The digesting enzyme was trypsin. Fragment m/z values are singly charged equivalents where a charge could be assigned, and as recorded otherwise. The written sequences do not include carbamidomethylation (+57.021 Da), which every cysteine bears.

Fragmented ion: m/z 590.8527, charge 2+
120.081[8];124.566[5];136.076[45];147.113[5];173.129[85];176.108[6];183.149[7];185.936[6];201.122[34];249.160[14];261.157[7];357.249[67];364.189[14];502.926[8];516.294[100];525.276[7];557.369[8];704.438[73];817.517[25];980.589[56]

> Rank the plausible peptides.
- SIYLFSLPIK (confidence 0.99)

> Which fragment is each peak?
120.08,imm(F)
136.08,imm(Y)
147.11,y1
173.13,a2
201.12,b2
357.25,y3
364.19,b3
557.37,y5
704.44,y6
817.52,y7
980.59,y8

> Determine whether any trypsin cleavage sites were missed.
Missed cleavages: none.

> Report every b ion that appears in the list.
b2 and b3.